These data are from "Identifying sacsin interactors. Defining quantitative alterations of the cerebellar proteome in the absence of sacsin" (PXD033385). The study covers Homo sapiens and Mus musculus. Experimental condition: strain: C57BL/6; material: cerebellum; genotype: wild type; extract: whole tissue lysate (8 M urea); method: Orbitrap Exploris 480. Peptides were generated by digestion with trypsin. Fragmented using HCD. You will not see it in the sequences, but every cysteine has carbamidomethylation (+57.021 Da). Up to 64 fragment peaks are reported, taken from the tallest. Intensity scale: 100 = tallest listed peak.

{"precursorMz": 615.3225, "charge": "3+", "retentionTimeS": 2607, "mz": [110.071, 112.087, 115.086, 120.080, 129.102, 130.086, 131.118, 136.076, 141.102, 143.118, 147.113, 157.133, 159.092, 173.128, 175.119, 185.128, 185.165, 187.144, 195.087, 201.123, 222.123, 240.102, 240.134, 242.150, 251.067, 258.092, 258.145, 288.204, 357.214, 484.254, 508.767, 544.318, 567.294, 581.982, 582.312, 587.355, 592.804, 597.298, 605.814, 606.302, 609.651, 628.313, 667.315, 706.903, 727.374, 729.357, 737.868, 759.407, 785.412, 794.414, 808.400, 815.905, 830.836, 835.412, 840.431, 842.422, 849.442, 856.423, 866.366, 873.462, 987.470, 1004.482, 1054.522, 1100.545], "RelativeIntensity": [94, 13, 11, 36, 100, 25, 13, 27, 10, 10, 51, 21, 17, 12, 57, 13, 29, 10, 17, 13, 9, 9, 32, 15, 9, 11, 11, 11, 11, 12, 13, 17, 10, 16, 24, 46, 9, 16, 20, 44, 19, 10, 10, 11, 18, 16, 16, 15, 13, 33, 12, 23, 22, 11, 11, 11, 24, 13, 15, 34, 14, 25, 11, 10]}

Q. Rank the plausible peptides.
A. EKVPCILMNNTQQLR
Confidence: secure
Next best: none

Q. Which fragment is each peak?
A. y(1) = 175.119, y(7) = 873.462, b(2)-H2O = 240.134, y(8) = 1004.482, y(14)-NH3++ = 849.442, precursor-NH3+++ = 609.651, b(6) = 727.374, y(4) = 544.318, y(6) = 759.407, y(8)-NH3 = 987.470, Imm-R-NH3 = 112.087, y(13)-NH3++ = 785.412, y(7)-NH3 = 856.423, int PCIL = 484.254, b(3) = 357.214, b(14)++ = 835.412, b(2) = 258.145, y(2) = 288.204, y(9)-NH3 = 1100.545

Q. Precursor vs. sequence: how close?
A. Theoretical m/z 615.3221; mass error +0.7 ppm.

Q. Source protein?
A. Protein unc-13 homolog A (UNC13A, Q9UPW8, Homo sapiens), residues 1249 to 1263; number of other genes with the same peptide: 1.

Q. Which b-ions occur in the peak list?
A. b2, b3, b6 and b14.

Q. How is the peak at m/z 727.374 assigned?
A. m/z 727.374 is assigned as b(6), that is, the first 6 residues (EKVPCI), charge 1+.